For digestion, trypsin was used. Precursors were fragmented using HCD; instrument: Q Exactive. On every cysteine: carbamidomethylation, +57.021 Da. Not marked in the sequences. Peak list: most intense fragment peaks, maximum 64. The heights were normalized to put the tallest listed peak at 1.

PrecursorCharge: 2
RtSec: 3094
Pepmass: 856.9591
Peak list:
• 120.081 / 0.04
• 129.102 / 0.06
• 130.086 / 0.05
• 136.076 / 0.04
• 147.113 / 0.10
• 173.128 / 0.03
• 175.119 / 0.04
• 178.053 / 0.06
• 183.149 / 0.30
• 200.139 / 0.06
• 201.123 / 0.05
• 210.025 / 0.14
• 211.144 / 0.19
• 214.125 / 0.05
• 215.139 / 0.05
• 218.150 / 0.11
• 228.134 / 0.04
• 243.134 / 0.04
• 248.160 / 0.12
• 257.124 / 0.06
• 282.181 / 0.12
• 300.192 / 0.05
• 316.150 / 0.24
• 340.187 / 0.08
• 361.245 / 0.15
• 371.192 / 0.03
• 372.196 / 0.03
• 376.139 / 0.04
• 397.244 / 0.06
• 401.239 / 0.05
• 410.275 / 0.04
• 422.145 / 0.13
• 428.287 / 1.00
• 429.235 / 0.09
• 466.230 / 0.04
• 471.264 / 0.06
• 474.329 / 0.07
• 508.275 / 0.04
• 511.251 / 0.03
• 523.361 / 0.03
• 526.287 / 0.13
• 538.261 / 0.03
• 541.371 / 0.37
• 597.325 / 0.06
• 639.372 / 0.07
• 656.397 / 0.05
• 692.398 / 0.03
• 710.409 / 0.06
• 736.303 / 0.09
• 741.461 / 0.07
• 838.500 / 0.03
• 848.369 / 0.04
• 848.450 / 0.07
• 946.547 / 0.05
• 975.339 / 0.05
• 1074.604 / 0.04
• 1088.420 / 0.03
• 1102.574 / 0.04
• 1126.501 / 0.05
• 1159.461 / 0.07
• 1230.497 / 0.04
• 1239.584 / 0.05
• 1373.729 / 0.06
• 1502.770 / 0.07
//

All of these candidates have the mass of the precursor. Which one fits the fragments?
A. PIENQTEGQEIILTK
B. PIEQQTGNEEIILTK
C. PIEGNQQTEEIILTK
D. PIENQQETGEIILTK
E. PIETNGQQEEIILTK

The peptide is PIEGNQQTEEIILTK (C).

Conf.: confident
Annotation: y_1-H2O at 129.102 | y_1-NH3 at 130.086 | y_1 at 147.113 | a_2 at 183.149 | b_2 at 211.144 | y_2 at 248.160 | b_3 at 340.187 | y_3 at 361.245 | y_4 at 474.329 | b_5 at 511.251 | precursor-NH3++ at 848.450 | y_8 at 946.547 | y_9 at 1074.604 | b_10 at 1126.501 | b_11 at 1239.584 | y_12 at 1373.729 | y_13 at 1502.770